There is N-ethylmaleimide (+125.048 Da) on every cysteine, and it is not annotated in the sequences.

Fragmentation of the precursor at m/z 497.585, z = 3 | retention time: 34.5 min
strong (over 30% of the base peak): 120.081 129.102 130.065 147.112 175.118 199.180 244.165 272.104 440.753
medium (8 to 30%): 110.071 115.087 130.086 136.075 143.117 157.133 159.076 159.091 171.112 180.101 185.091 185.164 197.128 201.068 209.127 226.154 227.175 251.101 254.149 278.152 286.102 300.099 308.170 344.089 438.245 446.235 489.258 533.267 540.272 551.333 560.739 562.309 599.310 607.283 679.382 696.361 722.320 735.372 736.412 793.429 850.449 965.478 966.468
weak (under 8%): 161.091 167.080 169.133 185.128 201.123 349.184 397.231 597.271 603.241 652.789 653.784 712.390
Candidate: IIACDGGGGALGHPK
Match confidence: 0.99
Modified residues: only the fixed ones; Elemental formula: C64H103N19O20S; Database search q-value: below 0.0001; Observed mass: 1489.733 Da; Order not fixed by the main ion series: G9-A10, G12-H13
Peak labels:
| m/z | ion |
|---|---|
| 147.112 | y1+ |
| 244.165 | y2+ |
| 438.245 | y4+ |
| 551.333 | y5+ |
| 679.382 | y7+ |
| 736.412 | y8+ |
| 793.429 | y9+ |
| 850.449 | y10+ |
| 965.478 | y11+ |
| 597.271 | y12++ |
| 227.175 | b2+ |
| 129.102 | y1-H2O+ |
| 130.086 | y1-NH3+ |
| 226.154 | y2-H2O+ |
| 199.180 | a2+ |
| 308.170 | int(LGH) |
| 110.071 | imm(H) |

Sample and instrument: The specimen is from Rattus norvegicus. The sample: material: cardiac mitochondria; treatment: ex vivo ischemia-reperfusion; medium: hyperglycemic Krebs-Henseleit buffer. The protease here was trypsin. For these measurements the instrument was Q Exactive HF.